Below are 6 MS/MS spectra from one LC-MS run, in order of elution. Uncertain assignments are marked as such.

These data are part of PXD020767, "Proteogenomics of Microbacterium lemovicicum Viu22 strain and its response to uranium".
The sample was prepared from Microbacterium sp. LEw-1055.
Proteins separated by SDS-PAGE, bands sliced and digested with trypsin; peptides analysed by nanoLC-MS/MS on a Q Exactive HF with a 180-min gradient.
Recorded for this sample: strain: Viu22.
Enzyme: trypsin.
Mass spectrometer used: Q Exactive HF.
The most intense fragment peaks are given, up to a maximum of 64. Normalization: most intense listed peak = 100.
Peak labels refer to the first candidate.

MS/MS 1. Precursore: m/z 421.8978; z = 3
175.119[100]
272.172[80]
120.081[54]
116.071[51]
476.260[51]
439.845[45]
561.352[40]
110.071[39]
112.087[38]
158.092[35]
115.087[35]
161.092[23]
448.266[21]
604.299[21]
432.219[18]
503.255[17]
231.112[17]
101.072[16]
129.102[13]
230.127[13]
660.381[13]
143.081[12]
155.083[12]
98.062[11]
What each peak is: 101.072: imm. Q; 112.087: imm. R-NH3; 120.081: b2-NH3 2+; 158.092: y1-NH3; 175.119: y1; 432.219: y3; 448.266: a4; 476.260: b4; 503.255: y4; 604.299: y5; 660.381: b6
Matches:
1) VRGYIATAQER, 99%
Formula: C54H90N18O17; Order not fixed by the main ion series: V1-Y4, I5-A6, Q9-E10

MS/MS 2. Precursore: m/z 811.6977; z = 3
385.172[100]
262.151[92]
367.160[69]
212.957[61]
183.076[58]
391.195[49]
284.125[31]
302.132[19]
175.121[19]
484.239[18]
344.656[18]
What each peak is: 175.121: y1; 183.076: b2-H2O; 262.151: y2; 284.125: b3-H2O; 302.132: b3; 385.172: b4-H2O; 391.195: y3; 484.239: b5-H2O
Matches:
1) (+42.01)-SATTVTGTSGEDRSDYTRDESR, 60%

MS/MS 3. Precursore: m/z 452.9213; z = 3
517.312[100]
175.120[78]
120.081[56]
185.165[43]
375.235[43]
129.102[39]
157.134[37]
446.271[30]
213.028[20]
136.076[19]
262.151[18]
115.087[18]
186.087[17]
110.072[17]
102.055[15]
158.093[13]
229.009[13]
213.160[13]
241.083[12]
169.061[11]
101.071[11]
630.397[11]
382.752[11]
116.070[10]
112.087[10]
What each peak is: 101.071: imm. Q; 102.055: imm. E; 112.087: imm. R-NH3; 158.093: y1-NH3; 175.120: y1; 185.165: a2; 186.087: int(GQ); 213.160: b2; 262.151: y2; 375.235: y3; 446.271: y4; 517.312: y5; 630.397: y6
Matches:
1) VIGQEEAIAALSR, 99%
Formula: C58H101N17O20; Order not fixed by the main ion series: V1-I2, G3-A7

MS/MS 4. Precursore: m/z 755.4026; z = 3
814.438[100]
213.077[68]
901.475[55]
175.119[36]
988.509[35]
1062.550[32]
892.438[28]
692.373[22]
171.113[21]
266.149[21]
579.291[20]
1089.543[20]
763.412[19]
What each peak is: 171.113: b2; 175.119: y1; 579.291: b6; 692.373: b7; 763.412: b8; 814.438: y7; 892.438: b9; 901.475: y8; 988.509: y9; 1062.550: b11; 1089.543: y10
Matches:
1) AVAEHAIAELGLTSSPESLVNR, 99%
Formula: C97H162N28O34; Order not fixed by the main ion series: A1-V2, A3-A6, L10-G11, P16-N21

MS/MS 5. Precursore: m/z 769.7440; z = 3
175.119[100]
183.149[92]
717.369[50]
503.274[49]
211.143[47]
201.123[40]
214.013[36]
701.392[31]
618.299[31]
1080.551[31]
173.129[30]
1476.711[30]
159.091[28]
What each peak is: 159.091: imm. W; 173.129: a2; 175.119: y1; 183.149: int(PL-CO); 201.123: b2; 211.143: int(PL); 503.274: y4; 618.299: y5; 717.369: y6; 1080.551: y9; 1476.711: y13
Matches:
1) ISPLLIGHPSPDTYVVDAWAR, 90%
Formula: C107H163N27O30; Order not fixed by the main ion series: I1-S2, P3-H8, P9-D12, T13-V15, A18-A20

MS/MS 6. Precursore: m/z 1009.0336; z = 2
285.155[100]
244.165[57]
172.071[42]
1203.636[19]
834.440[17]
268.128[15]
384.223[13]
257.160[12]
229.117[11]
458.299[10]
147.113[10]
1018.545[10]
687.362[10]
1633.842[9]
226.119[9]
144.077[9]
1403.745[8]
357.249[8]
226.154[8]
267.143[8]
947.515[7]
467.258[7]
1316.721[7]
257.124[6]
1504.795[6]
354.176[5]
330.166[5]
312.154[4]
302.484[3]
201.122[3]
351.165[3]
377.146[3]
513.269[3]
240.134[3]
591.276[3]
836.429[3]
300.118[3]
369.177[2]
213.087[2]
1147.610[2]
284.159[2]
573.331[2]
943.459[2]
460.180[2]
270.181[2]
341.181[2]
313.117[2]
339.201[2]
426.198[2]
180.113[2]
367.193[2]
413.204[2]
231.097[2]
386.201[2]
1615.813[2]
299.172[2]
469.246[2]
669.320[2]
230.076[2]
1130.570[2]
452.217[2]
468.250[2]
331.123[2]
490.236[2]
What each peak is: 144.077: a2; 147.113: y1; 172.071: b2; 201.122: int(SL); 213.087: int(ET-H2O); 226.154: y2-H2O; 229.117: int(VE); 230.076: int(ND); 231.097: int(ET); 244.165: y2; 257.124: int(GQA); 257.160: a3; 267.143: b3-H2O; 268.128: b3-NH3; 270.181: int(GLV); 285.155: b3; 299.172: int(LGQ); 312.154: int(VET-H2O); 330.166: int(VET); 331.123: int(NDT); 357.249: y3; 367.193: b4-NH3; 377.146: int(FND); 384.223: b4; 386.201: int(SLGQ); 458.299: y4; 513.269: b5; 573.331: y5; 687.362: y6; 834.440: y7; 947.515: y8; 1018.545: y9; 1203.636: y11; 1316.721: y12; 1403.745: y13; 1504.795: y14; 1615.813: y15-H2O; 1633.842: y15
Matches:
1) NGLVETSLGQAIFNDTLPK, 99%
Formula: C89H145N23O30; Order not fixed by the main ion series: N1-G2, G9-Q10